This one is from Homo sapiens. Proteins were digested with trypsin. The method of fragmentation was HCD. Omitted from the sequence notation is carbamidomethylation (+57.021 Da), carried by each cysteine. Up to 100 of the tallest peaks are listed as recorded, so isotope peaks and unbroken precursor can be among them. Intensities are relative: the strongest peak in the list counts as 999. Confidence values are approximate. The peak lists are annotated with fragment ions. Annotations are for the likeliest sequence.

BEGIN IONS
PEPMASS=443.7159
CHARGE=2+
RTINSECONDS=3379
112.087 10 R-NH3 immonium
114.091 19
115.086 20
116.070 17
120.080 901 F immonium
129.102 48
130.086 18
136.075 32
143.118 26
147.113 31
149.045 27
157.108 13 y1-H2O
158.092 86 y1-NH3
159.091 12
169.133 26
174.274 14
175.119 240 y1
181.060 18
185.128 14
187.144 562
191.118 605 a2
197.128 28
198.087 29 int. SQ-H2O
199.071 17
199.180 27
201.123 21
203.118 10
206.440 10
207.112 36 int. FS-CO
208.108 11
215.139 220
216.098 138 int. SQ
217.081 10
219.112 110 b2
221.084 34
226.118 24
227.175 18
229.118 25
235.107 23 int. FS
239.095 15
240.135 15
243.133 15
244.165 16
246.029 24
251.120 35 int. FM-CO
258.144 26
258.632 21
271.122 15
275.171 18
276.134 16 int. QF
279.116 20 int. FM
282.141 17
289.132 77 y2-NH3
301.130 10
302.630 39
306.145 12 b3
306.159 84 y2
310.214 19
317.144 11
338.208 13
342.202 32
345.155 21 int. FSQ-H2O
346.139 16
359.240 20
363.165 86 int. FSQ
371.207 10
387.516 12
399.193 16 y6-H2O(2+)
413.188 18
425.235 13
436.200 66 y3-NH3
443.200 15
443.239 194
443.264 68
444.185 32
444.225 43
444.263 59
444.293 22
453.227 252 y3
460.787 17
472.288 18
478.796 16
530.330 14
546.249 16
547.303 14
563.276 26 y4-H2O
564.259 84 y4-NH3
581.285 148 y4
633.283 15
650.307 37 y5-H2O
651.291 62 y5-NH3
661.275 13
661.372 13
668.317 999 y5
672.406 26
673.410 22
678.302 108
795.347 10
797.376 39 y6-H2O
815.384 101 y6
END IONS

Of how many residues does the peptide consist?
7 amino acid residues.

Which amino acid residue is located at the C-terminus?
Residue: arginine (R).

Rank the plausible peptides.
* AFSQFMR - high

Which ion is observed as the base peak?
The ion y5 accounts for m/z 668.317: the last 5 residues (SQFMR), charge 1+.

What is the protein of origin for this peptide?
Chromodomain-helicase-DNA-binding protein 3 (CHD3, Q12873), residues 164 to 170.

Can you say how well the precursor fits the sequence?
The deviation from the calculated m/z of 443.7156 is +0.6 ppm.

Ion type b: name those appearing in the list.
b2 and b3.